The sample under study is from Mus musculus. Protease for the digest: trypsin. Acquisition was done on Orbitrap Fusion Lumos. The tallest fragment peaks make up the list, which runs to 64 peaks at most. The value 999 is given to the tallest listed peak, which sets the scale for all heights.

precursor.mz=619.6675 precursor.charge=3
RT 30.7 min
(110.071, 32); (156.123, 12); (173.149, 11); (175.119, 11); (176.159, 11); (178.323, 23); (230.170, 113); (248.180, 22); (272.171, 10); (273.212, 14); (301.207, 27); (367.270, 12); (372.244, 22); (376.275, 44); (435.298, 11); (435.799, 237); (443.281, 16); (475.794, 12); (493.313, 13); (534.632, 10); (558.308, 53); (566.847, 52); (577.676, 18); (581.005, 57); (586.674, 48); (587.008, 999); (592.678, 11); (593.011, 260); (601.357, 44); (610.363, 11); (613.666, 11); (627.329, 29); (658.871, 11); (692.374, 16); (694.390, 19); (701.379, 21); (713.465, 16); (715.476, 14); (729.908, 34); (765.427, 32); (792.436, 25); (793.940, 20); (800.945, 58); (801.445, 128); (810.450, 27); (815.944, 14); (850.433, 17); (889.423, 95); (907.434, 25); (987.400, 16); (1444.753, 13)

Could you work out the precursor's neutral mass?
Using (m/z − 1.00728) × 3, the mass is 1855.981 Da.

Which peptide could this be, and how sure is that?
[TMT6plex]-AAADS[Phospho]FDHK[TMT6plex]K[TMT6plex] (0.99)

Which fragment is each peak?
ion	m/z
y1+	376.275
y2++	367.270
y3++	435.799
y4++	493.313
y5++	566.847
b1+	301.207
b2+	372.244
b3+	443.281
b4+	558.308
b7+	987.400
y6-H3PO4++	601.357
y7-H3PO4++	658.871
y8-H3PO4++	694.390
y9-H3PO4++	729.908
b5-H3PO4+	627.329
b7-H3PO4+	889.423
b9-H3PO4++	692.374
a1+	273.212
precursor-H3PO4+++	587.008
precursor-H2O+++	613.666
H immonium	110.071
intact tag	230.170

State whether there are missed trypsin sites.
missed=1; after K9.

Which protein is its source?
Parvalbumin alpha (Pvalb, P32848), residues 20 to 29.

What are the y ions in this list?
y1, y2, y3, y4 and y5.